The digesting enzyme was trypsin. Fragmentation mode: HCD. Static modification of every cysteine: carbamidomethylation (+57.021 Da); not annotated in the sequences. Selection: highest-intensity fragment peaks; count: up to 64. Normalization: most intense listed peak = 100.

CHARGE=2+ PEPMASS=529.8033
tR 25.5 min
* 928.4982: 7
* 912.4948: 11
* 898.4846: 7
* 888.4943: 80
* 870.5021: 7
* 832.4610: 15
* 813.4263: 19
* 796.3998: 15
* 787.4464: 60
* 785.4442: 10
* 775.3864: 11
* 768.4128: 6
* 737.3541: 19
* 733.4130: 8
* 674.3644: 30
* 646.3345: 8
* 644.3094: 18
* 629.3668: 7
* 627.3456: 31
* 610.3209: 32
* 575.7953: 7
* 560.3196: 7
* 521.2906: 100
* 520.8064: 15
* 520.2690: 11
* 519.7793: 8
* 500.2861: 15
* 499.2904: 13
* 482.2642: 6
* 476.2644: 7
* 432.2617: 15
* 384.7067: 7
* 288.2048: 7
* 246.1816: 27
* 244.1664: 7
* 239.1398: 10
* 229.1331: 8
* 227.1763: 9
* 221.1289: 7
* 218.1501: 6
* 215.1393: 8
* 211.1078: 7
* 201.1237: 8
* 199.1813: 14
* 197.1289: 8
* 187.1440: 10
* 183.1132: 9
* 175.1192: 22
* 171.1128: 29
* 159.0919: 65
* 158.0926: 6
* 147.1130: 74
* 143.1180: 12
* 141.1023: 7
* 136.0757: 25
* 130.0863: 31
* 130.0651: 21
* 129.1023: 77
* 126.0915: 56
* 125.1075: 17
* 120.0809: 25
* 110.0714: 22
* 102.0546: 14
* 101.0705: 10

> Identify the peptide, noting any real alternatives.
(+42.01)-KTINQWVK
How sure: confident
Alternatives: none

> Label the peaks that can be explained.
  101.0705 immonium Q
  129.1023 y1-H2O
  130.0863 y1-NH3
  143.1180 a1
  147.1130 y1
  159.0919 immonium W
  171.1128 b1
  187.1440 TI-CO internal
  197.1289 TI-H2O internal
  215.1393 TI internal
  244.1664 a2
  246.1816 y2
  432.2617 y3
  482.2642 b4-NH3
  499.2904 b4
  521.2906 precursor-NH3++
  560.3196 y4
  610.3209 b5-NH3
  627.3456 b5
  674.3644 y5
  787.4464 y6
  796.3998 b6-NH3
  813.4263 b6
  888.4943 y7
  912.4948 b7

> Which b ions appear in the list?
b1, b4, b5, b6 and b7.

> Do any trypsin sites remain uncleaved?
Cleavage was missed after K1, for a total of 1.

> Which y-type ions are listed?
y1, y2, y3, y4, y5, y6 and y7.